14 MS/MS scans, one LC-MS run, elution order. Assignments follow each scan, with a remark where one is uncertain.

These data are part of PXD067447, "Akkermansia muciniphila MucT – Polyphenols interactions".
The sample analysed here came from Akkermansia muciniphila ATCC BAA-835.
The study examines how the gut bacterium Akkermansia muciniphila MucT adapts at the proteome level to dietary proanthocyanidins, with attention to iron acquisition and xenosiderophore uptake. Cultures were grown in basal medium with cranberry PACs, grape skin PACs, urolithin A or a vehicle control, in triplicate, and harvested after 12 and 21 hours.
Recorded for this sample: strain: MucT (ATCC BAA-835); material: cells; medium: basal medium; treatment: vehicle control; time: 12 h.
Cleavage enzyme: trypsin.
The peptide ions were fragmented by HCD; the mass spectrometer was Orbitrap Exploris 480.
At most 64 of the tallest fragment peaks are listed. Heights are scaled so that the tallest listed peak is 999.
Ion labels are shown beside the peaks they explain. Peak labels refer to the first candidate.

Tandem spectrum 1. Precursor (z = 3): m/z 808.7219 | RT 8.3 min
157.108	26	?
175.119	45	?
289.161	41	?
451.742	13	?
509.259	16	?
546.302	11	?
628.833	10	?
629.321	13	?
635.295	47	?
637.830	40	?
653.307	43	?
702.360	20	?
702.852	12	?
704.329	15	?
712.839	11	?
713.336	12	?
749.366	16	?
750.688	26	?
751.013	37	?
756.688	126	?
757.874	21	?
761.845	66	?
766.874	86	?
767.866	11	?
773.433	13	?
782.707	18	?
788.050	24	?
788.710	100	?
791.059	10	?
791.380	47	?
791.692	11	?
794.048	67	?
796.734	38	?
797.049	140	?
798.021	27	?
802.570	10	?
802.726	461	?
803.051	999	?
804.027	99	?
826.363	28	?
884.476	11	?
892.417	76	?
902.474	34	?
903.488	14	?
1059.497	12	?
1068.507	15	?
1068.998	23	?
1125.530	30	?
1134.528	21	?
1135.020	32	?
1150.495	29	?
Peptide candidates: unknown

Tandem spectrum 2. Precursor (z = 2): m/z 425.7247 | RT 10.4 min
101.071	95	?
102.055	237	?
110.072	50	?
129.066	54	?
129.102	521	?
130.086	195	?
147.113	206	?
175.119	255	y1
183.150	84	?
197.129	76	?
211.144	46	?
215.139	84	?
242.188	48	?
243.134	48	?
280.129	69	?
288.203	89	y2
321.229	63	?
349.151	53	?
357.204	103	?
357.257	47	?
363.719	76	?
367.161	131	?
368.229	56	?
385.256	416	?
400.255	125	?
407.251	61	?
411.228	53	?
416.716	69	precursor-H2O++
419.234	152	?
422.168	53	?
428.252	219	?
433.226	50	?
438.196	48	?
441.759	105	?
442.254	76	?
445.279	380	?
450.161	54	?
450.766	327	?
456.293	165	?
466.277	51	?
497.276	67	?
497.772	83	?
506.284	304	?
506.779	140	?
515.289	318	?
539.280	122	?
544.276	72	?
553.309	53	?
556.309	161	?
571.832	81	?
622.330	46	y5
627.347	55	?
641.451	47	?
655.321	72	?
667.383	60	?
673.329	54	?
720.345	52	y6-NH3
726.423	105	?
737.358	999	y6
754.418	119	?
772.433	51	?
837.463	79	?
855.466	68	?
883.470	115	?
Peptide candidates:
#1 LDYGNLR, weak, 60%

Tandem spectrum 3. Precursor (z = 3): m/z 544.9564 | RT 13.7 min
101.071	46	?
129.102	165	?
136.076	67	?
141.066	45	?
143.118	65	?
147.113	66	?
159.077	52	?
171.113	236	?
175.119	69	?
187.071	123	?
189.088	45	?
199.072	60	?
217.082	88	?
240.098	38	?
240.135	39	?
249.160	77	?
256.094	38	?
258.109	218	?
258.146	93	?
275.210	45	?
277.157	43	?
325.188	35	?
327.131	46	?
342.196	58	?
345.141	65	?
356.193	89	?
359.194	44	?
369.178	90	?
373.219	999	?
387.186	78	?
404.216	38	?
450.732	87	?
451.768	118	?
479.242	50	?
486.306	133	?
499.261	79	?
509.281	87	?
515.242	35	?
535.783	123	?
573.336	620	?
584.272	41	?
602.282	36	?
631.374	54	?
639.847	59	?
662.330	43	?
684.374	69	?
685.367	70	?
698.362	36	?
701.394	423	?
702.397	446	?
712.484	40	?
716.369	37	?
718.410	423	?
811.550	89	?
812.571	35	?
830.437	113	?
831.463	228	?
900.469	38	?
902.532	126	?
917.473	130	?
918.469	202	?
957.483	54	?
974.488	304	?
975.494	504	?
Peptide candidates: unassigned
Some peaks fit a peptide that may have been co-isolated: LGSEQSIPTR/2 at m/z 544.29, with b2 at 171.113, y1 at 175.119, b3 at 258.146, y3 at 373.219, b4 at 387.186, y4 at 486.306, y5 at 573.336, b6 at 602.282, y6 at 701.394, y7 at 830.437, y8 at 917.473, y9 at 974.488

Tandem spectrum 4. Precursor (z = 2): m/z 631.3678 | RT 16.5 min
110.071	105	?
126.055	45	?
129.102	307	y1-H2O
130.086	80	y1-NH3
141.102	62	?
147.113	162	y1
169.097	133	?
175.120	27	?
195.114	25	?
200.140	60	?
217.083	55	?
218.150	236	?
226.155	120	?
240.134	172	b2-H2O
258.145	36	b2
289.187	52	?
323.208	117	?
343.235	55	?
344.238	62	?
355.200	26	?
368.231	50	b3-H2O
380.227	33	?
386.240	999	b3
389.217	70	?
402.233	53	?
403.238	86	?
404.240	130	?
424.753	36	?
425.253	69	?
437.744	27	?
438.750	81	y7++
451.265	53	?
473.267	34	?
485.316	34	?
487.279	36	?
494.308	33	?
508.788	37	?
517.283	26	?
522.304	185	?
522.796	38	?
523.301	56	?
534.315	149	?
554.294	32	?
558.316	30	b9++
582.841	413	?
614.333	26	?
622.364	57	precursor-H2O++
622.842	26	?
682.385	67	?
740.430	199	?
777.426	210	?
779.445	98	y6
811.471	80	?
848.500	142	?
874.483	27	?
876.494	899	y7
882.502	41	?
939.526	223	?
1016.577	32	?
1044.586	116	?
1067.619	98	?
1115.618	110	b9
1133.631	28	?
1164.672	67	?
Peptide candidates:
#1 K(+42.01)SKPAELYRK, very weak, 35%

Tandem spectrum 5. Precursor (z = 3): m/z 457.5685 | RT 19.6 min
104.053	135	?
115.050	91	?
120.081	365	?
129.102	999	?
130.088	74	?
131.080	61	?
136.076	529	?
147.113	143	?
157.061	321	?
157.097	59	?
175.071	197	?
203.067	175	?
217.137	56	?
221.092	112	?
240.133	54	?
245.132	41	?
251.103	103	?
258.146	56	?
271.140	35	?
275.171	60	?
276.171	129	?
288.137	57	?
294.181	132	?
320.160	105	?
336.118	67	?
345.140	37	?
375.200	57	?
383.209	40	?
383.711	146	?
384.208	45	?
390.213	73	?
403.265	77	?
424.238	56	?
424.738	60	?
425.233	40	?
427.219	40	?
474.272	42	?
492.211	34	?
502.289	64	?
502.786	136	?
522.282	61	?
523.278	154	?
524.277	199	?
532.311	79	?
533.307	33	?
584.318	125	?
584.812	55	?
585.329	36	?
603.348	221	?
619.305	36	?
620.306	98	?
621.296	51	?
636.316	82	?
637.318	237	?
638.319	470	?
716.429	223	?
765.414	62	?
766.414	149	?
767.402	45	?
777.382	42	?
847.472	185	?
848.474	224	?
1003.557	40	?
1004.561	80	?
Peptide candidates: not identified
Some peaks fit a peptide that may have been co-isolated: SDYGVMLAEKQK/3 at m/z 456.90, with y1 at 147.113, b2 at 203.067, y2 at 275.171, y3 at 403.265, y4 at 532.311, y5 at 603.348, y6 at 716.429, y7 at 847.472, y9 at 1003.557

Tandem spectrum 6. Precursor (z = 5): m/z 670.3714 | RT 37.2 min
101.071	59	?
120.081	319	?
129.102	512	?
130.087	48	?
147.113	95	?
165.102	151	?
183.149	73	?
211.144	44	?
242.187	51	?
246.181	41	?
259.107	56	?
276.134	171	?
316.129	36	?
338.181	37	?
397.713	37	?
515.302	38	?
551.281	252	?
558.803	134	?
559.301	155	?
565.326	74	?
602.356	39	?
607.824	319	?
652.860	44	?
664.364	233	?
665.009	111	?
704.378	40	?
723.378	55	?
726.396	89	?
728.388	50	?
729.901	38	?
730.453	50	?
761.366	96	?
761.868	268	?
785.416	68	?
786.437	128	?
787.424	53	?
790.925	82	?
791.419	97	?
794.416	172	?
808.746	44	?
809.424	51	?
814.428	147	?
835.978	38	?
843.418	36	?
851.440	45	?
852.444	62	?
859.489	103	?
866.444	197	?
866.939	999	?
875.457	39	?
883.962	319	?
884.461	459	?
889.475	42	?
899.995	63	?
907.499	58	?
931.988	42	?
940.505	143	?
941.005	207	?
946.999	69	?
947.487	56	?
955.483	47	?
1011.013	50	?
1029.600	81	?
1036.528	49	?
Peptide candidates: unidentified
Some peaks fit a peptide that may have been co-isolated: KIWEFFQGIEKEGGIVK/3 at m/z 670.04, with y1 at 147.113, b2 at 242.187, y2 at 246.181, b5 at 704.378, b6 at 851.440, y8 at 859.489, y10 at 1029.600, b8 at 1036.528

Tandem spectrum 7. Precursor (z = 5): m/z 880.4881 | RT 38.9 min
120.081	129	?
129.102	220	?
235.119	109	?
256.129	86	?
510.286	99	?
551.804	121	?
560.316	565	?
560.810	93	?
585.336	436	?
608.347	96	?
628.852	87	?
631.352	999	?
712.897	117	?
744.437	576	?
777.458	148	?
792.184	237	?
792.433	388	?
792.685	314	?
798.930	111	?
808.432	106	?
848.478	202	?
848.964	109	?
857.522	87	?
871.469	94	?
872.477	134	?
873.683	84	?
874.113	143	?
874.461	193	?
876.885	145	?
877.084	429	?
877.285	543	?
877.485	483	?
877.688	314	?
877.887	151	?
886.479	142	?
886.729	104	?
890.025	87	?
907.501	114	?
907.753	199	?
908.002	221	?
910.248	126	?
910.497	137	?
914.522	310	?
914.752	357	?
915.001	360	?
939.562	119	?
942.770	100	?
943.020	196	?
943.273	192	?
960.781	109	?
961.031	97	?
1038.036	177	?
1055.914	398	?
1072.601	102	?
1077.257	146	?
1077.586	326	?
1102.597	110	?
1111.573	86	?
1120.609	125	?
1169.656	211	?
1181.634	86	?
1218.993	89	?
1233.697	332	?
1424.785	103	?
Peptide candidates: unassigned

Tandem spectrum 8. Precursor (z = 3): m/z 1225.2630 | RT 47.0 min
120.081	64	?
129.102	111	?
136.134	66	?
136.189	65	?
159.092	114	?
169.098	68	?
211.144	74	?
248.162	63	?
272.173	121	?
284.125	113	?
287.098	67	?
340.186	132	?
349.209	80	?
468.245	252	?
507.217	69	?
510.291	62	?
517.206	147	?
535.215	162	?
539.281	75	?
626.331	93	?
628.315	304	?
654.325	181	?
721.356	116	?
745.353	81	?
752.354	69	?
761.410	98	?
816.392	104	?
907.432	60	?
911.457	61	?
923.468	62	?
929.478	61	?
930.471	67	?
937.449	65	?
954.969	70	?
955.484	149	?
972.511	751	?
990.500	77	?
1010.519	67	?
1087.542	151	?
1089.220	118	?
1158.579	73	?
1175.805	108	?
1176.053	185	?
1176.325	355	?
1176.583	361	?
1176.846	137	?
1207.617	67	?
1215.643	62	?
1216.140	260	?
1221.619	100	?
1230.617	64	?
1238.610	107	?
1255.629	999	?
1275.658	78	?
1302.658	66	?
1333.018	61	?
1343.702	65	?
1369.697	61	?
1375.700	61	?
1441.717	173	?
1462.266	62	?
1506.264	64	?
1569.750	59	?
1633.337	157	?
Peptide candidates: not identified

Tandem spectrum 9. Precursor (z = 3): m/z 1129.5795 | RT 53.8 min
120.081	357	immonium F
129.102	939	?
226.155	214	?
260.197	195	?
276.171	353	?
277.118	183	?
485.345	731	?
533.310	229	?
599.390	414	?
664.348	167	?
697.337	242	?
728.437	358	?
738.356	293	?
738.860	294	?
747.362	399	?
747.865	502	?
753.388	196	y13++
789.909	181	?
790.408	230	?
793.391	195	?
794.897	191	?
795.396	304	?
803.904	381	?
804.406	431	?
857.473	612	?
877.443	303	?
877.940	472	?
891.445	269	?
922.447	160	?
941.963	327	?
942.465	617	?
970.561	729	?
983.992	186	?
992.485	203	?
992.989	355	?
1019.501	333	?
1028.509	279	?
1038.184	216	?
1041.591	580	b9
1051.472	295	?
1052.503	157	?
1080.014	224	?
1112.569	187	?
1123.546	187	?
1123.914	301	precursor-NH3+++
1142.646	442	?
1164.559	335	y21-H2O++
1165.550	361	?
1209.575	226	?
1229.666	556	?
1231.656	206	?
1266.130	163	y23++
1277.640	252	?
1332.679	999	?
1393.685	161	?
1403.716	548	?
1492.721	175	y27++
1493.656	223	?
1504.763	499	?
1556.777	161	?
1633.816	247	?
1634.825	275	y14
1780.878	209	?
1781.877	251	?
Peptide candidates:
#1 RFVPDLQGKPSEAVVEELSKTDEGYKHASK(+42.01), very weak, 30%
#2 RFVPDLQGKPSEAVVEELSK(+42.01)TDEGYKHASK, very weak, 10%
#3 RFVPDLQGKPSEAVVEELSKTDEGYK(+42.01)HASK, very weak, 5%
Same sequence; the site is what is uncertain.
Apparently also in the isolation window: FKKEMEEELLDTLFETACSTALEENPKLK/3 at m/z 1129.57, with y2 at 260.197, b2 at 276.171, y4 at 485.345, b4 at 533.310, y5 at 599.390, y6 at 728.437, b6 at 793.391, y7 at 857.473, y8 at 970.561, y10 at 1142.646, y15 at 1633.816, y16 at 1780.878

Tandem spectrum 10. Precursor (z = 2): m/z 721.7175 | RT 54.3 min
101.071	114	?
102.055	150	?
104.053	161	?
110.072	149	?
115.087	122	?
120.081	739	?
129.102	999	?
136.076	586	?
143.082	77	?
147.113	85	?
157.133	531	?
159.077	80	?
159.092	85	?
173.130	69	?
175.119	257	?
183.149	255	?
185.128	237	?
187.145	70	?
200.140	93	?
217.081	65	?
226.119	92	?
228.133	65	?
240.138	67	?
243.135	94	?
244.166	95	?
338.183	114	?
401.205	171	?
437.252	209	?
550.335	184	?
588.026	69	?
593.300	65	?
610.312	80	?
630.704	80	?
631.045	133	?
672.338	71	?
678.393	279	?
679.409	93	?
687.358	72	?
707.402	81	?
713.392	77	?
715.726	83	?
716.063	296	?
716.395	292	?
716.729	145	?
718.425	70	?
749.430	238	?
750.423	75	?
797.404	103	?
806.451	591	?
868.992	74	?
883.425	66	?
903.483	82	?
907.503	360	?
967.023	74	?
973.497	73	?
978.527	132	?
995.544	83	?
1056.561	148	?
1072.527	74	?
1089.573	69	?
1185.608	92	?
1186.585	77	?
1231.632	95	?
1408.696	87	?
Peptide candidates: unassigned
Some peaks fit a peptide that may have been co-isolated: AIDTLKLEGDEATGAQIVYR/3 at m/z 721.72, with y1 at 175.119, b2 at 185.128, y2 at 338.183, b4 at 401.205, y3 at 437.252, y4 at 550.335, y5 at 678.393, y6 at 749.430, y7 at 806.451, y8 at 907.503, b10 at 1056.561

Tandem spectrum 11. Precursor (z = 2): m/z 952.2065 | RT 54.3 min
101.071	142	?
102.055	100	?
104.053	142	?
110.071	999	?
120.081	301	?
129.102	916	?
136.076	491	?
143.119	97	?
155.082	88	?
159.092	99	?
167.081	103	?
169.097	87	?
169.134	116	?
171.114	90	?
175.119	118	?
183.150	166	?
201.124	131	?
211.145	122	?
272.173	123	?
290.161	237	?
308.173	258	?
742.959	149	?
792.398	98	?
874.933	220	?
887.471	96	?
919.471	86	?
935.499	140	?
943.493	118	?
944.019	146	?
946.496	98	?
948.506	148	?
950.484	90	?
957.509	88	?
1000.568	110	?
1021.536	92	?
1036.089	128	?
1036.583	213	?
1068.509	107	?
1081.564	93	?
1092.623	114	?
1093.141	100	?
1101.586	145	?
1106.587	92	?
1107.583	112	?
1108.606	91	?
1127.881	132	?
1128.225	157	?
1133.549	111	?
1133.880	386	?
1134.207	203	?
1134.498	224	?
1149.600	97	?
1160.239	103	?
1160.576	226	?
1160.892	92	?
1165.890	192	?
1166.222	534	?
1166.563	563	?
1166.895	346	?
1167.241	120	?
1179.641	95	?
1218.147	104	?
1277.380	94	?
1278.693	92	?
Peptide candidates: no peptide assigned

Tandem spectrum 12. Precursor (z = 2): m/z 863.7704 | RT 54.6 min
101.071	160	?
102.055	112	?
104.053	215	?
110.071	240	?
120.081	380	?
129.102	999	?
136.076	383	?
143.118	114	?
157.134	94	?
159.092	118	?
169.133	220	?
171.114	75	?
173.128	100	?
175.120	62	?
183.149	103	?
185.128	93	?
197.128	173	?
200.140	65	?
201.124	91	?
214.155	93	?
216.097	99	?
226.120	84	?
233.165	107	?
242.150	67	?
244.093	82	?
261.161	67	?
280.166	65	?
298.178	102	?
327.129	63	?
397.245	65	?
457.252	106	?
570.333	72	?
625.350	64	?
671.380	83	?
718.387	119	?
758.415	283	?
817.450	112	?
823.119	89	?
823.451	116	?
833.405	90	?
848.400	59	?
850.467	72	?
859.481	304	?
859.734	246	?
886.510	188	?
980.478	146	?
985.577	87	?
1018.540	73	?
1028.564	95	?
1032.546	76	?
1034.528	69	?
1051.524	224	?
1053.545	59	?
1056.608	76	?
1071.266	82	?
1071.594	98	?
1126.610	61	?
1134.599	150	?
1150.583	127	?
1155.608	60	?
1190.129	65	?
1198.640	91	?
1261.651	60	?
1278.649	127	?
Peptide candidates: unassigned

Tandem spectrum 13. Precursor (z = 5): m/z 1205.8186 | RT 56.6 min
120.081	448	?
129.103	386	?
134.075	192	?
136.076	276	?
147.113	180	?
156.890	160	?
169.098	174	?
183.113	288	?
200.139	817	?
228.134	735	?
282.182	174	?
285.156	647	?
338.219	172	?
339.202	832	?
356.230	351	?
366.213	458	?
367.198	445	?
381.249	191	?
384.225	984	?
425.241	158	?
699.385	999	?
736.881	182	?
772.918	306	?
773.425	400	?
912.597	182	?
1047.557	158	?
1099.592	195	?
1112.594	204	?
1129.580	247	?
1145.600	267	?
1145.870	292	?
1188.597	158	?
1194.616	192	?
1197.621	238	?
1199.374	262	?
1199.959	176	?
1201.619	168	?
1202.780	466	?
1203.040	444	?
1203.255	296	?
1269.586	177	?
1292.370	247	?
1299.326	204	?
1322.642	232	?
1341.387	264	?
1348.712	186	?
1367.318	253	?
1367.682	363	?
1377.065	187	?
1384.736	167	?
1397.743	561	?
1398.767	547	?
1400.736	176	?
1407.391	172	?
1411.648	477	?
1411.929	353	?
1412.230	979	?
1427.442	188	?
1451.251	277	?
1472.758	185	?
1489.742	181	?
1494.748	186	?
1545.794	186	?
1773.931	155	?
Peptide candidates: none found

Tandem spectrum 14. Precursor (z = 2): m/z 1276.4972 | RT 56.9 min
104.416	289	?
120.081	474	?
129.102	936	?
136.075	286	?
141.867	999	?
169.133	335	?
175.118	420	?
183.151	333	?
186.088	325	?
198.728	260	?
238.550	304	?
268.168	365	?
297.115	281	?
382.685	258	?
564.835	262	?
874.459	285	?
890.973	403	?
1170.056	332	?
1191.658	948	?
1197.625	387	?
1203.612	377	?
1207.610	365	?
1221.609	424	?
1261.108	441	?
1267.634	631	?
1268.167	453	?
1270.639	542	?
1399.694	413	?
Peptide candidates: no peptide assigned